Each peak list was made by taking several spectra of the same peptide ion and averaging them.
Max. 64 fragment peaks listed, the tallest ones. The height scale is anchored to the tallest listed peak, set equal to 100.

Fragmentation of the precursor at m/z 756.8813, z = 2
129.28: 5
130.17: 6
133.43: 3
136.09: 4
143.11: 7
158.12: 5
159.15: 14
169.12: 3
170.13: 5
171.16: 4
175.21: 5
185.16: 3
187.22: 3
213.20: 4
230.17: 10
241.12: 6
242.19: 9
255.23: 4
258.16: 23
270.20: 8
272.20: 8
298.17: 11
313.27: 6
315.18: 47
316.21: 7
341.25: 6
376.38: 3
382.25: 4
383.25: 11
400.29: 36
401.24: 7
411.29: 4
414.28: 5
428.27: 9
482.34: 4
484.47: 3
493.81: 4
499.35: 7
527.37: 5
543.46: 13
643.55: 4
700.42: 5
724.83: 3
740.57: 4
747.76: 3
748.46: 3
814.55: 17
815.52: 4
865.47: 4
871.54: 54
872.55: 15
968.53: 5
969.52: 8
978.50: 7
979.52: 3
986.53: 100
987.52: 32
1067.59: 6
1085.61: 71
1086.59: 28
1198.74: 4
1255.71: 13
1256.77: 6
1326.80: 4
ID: WAGIVN(+0.98)GGGGGSVGAPR
Certainty: 0.99
Modifications: deamidation on N6
Elemental formula: C65H101N21O21
Matched intensity: 80%
Ions assigned: 175.21 -> y1+, 272.20 -> y2+, 400.29 -> y4+, 643.55 -> y7+, 700.42 -> y8+, 814.55 -> y10+, 871.54 -> y11+, 986.53 -> y12+, 493.81 -> y12++, 1085.61 -> y13+, 543.46 -> y13++, 1198.74 -> y14+, 1255.71 -> y15+, 1326.80 -> y16+, 258.16 -> b2+, 315.18 -> b3+, 428.27 -> b4+, 527.37 -> b5+, 158.12 -> y1-NH3+, 255.23 -> y2-NH3+, 382.25 -> y4-H2O+, 383.25 -> y4-NH3+, 482.34 -> y5-NH3+, 968.53 -> y12-H2O+, 969.52 -> y12-NH3+, 1067.59 -> y13-H2O+, 298.17 -> b3-NH3+, 411.29 -> b4-NH3+, 230.17 -> a2+, 401.24 -> y4+ M+1, 815.52 -> y10+ M+1, 872.55 -> y11+ M+1, 987.52 -> y12+ M+1, 1086.59 -> y13+ M+1, 1256.77 -> y15+ M+1

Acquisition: The specimen is from Zea mays. Fragmentation: HCD. MS2 resolution: low (0.5 m/z tolerance).